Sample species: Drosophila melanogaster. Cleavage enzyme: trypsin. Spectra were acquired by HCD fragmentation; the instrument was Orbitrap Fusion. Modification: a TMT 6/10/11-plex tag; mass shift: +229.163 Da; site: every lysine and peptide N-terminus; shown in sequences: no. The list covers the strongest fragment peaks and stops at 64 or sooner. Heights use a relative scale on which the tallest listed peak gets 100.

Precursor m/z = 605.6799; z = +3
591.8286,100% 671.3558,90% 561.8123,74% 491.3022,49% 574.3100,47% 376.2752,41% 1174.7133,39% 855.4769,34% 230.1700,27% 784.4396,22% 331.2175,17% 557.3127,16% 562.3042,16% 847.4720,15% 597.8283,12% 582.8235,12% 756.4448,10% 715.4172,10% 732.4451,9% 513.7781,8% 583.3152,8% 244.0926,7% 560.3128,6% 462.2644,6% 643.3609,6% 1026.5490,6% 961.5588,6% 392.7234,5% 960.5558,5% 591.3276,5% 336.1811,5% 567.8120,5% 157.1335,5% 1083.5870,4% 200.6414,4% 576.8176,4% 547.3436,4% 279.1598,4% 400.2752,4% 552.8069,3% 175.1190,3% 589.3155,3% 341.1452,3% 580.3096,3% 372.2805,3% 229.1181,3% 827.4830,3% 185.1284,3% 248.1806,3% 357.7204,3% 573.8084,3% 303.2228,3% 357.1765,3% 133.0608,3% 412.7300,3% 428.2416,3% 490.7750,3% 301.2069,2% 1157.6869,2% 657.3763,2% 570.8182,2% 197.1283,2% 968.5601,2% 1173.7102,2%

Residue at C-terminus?
Lysine, symbol K.

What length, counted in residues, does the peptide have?
A total of 12 residues.

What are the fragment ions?
cleaved tag = 230.1700, a1+ = 303.2228, b1+ = 331.2175, internal PEN = 341.1452, internal ENI = 357.1765, y4-H2O++ = 357.7204, y1+ = 376.2752, a2+ = 400.2752, y2+ = 491.3022, b3+ = 557.3127, a4+ = 643.3609, b4+ = 671.3558, y4-NH3+ = 715.4172, y4+ = 732.4451, a5+ = 756.4448, b5+ = 784.4396, a6+ = 827.4830, y5+ = 847.4720, b6+ = 855.4769, y6+ = 960.5558, y6+ M+1 = 961.5588, b7+ = 968.5601, b8+ = 1083.5870

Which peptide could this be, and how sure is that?
TPENIAIDQLDK
Confidence in the match: 99%

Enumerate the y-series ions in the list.
y1, y2, y4, y5 and y6.

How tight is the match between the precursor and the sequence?
The calculated m/z equals 605.6803; accordingly, the error equals -0.7 ppm.

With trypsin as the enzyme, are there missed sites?
Zero missed sites.